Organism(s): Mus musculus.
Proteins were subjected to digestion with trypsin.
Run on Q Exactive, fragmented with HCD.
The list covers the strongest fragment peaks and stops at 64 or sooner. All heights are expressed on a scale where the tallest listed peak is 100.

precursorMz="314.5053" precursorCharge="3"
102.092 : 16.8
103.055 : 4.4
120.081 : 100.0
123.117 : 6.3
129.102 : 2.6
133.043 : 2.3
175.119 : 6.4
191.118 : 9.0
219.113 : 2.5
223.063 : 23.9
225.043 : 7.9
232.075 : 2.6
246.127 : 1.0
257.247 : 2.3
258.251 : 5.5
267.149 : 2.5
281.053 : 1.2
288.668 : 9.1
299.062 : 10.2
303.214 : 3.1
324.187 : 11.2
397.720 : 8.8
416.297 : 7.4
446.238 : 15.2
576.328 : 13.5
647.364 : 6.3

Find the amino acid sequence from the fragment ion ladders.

The precursor m/z of 314.5053 at charge 3+ translates to a neutral mass of 940.494 Da.

y fragments, read from the C-terminus, starting with one water and one proton (19.018):
y1 175.119: +156.101 = R
y2 303.214: +128.095 = K
y3 416.297: +113.083 = L/I
y4 576.328: +160.031 = C(+57.02)
y5 647.364: +71.036 = A
Spacing between the final y ion and MH+: 294.14 = tentatively F + F

Partial sequence: {294.14}AC(cam)LKR. Read L as L or I.

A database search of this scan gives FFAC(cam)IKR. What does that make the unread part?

The gap of 294.14 is FF, calculated 294.137.
Calculated mass 940.495 Da; observed 940.494 Da.

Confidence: 99%
Ions assigned: 120.081 [imm. F], 576.328 [y4], 324.187 [y5^2+], 288.668 [y4^2+], 191.118 [internal FA-CO], 397.720 [y6^2+], 416.297 [y3], 175.119 [y1], 647.364 [y5], 303.214 [y2], 232.075 [internal AC(cam)], 267.149 [a2], 219.113 [internal FA], 133.043 [imm. C(cam)]